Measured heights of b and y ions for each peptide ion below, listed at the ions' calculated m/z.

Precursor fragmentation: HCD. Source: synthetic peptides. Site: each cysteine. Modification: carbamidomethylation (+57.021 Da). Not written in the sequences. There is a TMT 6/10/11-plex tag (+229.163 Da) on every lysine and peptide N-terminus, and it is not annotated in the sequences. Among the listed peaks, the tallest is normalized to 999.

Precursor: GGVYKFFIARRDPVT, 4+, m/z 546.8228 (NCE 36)
120.066   222 y1;
316.187   444 y3;
443.282   222 b3;
482.305   999 b5++;
533.326   111 b10+++;
555.839   777 b6++;
585.359   222 b11+++;
623.701   777 b12+++;
629.373   444 b7++;
656.052   111 b13+++;
799.485   111 b10++

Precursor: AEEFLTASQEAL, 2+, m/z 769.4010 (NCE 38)
132.102   130 y1;
203.139   70 y2;
301.207   60 b1;
332.182   10 y3;
430.250   130 b2;
460.240   20 y4;
559.292   529 b3;
706.361   999 b4;
819.445   789 b5;
920.493   410 b6;
991.530   170 b7;
1078.562   120 b8;
1206.620   20 b9

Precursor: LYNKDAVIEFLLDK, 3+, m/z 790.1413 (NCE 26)
376.276   500 y1;
491.303   500 y2;
546.826   999 b5++;
604.387   500 y3;
631.879   500 b7++;
688.421   500 b8++;
752.942   999 b9++;
826.477   999 b10++;
883.019   999 b11++;
939.561   500 b12++;
997.074   500 b13++;
1106.666   500 y7

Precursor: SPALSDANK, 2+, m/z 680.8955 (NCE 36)
317.202   999 b1;
376.276   280 y1;
485.292   220 b3;
522.798   190 y8++;
561.356   609 y3;
598.376   190 b4;
676.383   100 y4;
685.408   70 b5;
763.415   420 y5;
800.435   450 b6;
876.499   240 y6;
985.515   70 b8;
1044.589   789 y8

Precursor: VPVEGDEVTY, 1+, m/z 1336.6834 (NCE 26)
329.239   509 b1;
426.291   30 b2;
525.360   160 b3;
654.402   280 b4;
711.424   50 b5;
812.331   40 y7;
826.451   519 b6;
955.493   450 b7;
1008.452   999 y9;
1054.562   679 b8;
1155.609   400 b9

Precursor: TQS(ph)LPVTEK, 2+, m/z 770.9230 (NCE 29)
331.218   230 b1;
376.276   410 y1;
459.276   260 b2;
505.318   130 y2;
606.366   270 y3;
626.275   20 b3;
705.434   40 y4;
802.487   999 y5;
915.571   360 y6;
935.480   40 b6;
1082.570   30 y7;
1165.570   30 b8

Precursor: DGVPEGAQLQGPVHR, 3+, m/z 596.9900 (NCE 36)
175.119   160 y1;
254.653   20 y4++;
283.164   30 y5++;
312.178   100 y2;
345.197   30 b1;
402.219   100 b2;
403.735   10 y7++;
411.246   20 y3;
501.287   999 b3;
508.299   140 y4;
565.320   569 y5;
596.315   140 y11++;
693.379   470 y6;
694.376   50 y13++;
727.382   180 b5;
784.404   430 b6;
806.463   310 y7;
855.441   280 b7;
934.522   110 y8;
983.500   220 b8;
1005.559   10 y9;
1062.580   40 y10;
1096.584   40 b9

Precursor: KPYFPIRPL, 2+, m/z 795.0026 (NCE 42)
132.102   10 y1;
229.155   390 y2;
385.256   120 y3;
497.810   729 b4++;
546.336   90 b5++;
587.428   999 b1;
595.393   200 y5;
602.878   100 b6++;
680.929   140 b7++;
684.481   20 b2;
742.461   100 y6;
847.544   140 b3;
905.524   30 y7;
994.613   230 b4;
1002.577   619 y8;
1204.749   50 b6;
1360.851   40 b7

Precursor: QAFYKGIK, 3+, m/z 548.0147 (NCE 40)
120.081   120 immonium F;
358.229   859 b1;
376.276   999 y1;
429.266   490 b2;
452.323   110 y4++;
489.360   190 y2;
533.855   260 y5++;
546.381   759 y3;
548.831   160 b5++;
576.334   480 b3;
577.342   300 b6++;
607.389   290 y6++;
633.884   170 b7++;
642.908   799 y7++;
739.398   360 b4;
903.639   80 y4;
1066.703   100 y5;
1153.677   50 b6;
1213.771   30 y6;
1284.808   70 y7

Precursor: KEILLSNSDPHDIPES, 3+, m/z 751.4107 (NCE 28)
332.145   240 y3;
358.739   20 b2++;
415.281   20 b3++;
445.229   20 y4;
471.823   30 b4++;
528.365   40 b5++;
571.881   20 b6++;
628.903   10 b7++;
672.419   10 b8++;
729.932   999 b9++;
778.458   20 b10++;
794.368   130 y7;
846.988   20 b11++;
904.501   160 b12++;
961.043   120 b13++;
1458.857   10 b9

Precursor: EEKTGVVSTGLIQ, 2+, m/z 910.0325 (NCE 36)
147.076   290 y1;
260.160   190 y2;
359.213   30 b1;
488.255   40 b2;
551.829   320 b6++;
601.363   270 b7++;
644.879   260 b8++;
695.403   170 b9++;
723.914   999 b10++;
780.456   460 b11++;
836.998   80 b12++;
845.513   50 b3;
946.561   40 b4;
1003.582   40 b5;
1102.651   110 b6;
1201.719   90 b7;
1288.751   30 b8;
1446.820   50 b10;
1559.905   30 b11

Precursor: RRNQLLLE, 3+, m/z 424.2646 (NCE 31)
148.060   340 y1;
261.145   100 y2;
271.690   10 b2++;
328.711   40 b3++;
392.741   150 b4++;
449.283   500 b5++;
505.825   999 b6++;
562.367   240 b7++;
897.558   10 b5;
1010.642   10 b6

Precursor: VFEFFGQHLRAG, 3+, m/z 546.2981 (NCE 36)
277.164   290 y5++;
303.178   170 y3;
329.239   170 b1;
369.704   160 y7++;
416.262   300 y4;
443.238   120 y8++;
476.307   220 b2;
516.772   40 y9++;
553.320   559 y5;
605.350   999 b3;
681.379   120 y6;
738.401   589 y7;
752.418   779 b4;
885.469   180 y8;
899.486   100 b5;
956.508   80 b6;
1032.537   30 y9;
1084.567   70 b7